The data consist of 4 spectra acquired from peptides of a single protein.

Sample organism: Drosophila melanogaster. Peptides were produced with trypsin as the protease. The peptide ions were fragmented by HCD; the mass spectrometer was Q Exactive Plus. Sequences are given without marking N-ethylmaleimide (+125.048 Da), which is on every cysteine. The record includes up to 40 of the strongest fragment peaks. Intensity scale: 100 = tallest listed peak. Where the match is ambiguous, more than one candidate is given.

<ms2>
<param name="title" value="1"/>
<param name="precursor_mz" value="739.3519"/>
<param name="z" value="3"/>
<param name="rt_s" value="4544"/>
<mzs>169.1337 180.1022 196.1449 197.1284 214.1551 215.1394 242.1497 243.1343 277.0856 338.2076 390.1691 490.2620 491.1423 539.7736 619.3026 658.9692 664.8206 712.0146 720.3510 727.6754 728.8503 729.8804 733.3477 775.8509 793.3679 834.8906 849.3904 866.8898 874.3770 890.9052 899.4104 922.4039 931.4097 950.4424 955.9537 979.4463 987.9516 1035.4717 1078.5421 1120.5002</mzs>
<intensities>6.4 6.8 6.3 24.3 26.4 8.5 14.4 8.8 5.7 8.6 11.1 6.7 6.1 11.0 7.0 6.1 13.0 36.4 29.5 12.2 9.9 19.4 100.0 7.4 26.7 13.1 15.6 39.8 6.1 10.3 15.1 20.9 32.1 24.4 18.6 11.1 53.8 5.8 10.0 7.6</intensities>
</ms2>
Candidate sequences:
1. QLLEM(+15.99)EQSYKTETENTQK 99%
Peak identities: 180.1022 = y3-NH3++, 214.1551 = a2, 215.1394 = int. LE-CO, 242.1497 = b2, 243.1343 = int. LE, 277.0856 = int. EM(+15.99), 338.2076 = b3-NH3, 390.1691 = int. LEM(+15.99), 490.2620 = y4, 539.7736 = y9++, 619.3026 = y5, 658.9692 = y16+++, 664.8206 = y11++, 720.3510 = y6, 728.8503 = y12++, 733.3477 = parent-H2O+++, 793.3679 = y13++, 834.8906 = y14-CH4SO++, 849.3904 = y7, 866.8898 = y14++, 899.4104 = y15-CH4SO++, 922.4039 = y15-H2O++, 931.4097 = y15++, 950.4424 = y8, 955.9537 = y16-CH4SO++, 979.4463 = y16-NH3++, 987.9516 = y16++, 1035.4717 = b17++, 1078.5421 = y9, 1120.5002 = b9-H2O

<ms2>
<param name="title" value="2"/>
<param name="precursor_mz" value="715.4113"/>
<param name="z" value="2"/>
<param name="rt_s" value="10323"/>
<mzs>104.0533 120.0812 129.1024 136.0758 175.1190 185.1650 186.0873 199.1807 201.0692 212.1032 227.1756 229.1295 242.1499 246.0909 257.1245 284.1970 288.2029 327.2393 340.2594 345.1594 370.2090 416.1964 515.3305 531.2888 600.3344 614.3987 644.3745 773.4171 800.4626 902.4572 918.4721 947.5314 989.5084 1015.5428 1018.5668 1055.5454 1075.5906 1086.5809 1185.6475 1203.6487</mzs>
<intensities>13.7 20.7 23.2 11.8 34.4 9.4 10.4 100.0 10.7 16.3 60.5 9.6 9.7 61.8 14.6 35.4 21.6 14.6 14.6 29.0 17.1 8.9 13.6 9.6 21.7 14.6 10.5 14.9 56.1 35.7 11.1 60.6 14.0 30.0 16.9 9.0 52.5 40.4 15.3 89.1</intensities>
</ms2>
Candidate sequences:
1. LIGAGAFGEVQLVR 99%
Peak identities: 120.0812 = immonium F, 175.1190 = y1, 186.0873 = int. GAG, 199.1807 = a2, 227.1756 = b2, 242.1499 = int. QL, 257.1245 = int. GAGA, 284.1970 = b3, 515.3305 = y4, 614.3987 = y5, 800.4626 = y7, 947.5314 = y8, 1018.5668 = y9, 1075.5906 = y10, 1185.6475 = y12-H2O, 1203.6487 = y12
Probably mixed in: MNVALEELQDLR [z=2] - 246.0909 = b2, 288.2029 = y2, 345.1594 = b3, 416.1964 = b4, 531.2888 = y4, 644.3745 = y5, 773.4171 = y6, 902.4572 = y7, 1015.5428 = y8, 1086.5809 = y9

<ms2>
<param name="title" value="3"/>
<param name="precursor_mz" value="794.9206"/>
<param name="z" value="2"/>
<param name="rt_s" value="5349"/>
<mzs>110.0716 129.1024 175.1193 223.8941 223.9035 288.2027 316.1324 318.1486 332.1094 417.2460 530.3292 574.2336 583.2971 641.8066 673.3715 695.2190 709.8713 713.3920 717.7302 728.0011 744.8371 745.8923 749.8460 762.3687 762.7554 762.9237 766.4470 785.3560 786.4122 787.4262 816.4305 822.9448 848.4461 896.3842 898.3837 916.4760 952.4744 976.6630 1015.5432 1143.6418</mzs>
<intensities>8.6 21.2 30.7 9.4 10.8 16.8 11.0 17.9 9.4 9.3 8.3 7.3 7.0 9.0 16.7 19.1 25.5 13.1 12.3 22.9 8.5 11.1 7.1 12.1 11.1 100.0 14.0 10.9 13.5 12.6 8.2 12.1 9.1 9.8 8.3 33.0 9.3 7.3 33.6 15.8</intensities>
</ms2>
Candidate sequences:
1. VAM(+15.99)QKVEQEIELR 99%
Peak identities: 175.1193 = y1, 288.2027 = y2, 318.1486 = b3, 417.2460 = y3, 530.3292 = y4, 673.3715 = b6, 709.8713 = y11++, 762.9237 = parent-CH4SO++, 786.4122 = parent-NH3++, 787.4262 = y6, 916.4760 = y7, 1015.5432 = y8, 1143.6418 = y9

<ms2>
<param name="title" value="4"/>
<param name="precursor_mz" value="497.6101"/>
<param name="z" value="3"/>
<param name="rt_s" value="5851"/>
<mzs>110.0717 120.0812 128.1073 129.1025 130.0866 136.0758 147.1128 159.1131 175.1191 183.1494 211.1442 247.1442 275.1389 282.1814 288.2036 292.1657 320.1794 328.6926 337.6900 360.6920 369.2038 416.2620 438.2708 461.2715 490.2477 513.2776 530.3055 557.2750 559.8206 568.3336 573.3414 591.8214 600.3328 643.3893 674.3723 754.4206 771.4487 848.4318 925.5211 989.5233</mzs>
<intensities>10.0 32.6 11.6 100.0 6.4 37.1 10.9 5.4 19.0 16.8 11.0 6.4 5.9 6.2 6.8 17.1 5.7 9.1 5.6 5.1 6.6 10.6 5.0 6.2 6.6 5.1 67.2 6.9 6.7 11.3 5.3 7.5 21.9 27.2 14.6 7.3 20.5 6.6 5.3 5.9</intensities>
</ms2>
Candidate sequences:
1. YKPLAM(+15.99)QINQLR 99%
Peak identities: 136.0758 = immonium Y, 175.1191 = y1, 183.1494 = int. PL-CO, 211.1442 = int. PL, 275.1389 = b2-NH3, 282.1814 = int. PLA, 288.2036 = y2, 292.1657 = b2, 360.6920 = b6++, 416.2620 = y3, 513.2776 = y4-NH3, 530.3055 = y4, 557.2750 = int. PLAM(+15.99)Q, 568.3336 = y10-CH4SO++, 573.3414 = b5, 591.8214 = y10-NH3++, 600.3328 = y10++, 643.3893 = y5, 754.4206 = y6-NH3, 771.4487 = y6, 848.4318 = b7, 925.5211 = y8-CH4SO, 989.5233 = y8

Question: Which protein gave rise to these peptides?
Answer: Rho-associated protein kinase (Rok, Q9U779).

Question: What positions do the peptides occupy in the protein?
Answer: YKPLAMQINQLR (70-81), LIGAGAFGEVQLVR (92-105), VAMQKVEQEIELR (515-527), QLLEMEQSYKTETENTQK (564-581).

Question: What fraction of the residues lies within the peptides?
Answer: Coverage = 57/1390 residues = 4%.